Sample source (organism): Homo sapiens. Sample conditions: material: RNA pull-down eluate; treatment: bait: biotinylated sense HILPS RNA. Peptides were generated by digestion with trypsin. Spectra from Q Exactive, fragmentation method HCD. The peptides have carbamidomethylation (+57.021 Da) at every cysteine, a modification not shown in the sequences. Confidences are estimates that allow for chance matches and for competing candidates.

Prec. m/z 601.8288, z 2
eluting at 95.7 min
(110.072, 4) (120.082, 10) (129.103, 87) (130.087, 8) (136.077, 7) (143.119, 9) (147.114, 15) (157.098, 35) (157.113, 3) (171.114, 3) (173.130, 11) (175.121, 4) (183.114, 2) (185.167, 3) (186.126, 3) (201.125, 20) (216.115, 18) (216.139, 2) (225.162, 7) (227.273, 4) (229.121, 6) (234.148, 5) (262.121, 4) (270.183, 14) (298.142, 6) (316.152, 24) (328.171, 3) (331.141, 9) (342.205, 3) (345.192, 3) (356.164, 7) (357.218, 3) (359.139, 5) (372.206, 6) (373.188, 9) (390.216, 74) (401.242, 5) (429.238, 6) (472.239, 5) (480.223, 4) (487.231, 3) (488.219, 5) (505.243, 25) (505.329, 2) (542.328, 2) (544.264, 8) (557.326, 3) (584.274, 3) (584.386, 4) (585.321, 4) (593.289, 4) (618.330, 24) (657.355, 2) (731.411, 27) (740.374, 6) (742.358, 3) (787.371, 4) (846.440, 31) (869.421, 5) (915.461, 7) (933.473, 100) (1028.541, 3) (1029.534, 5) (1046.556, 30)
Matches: unknown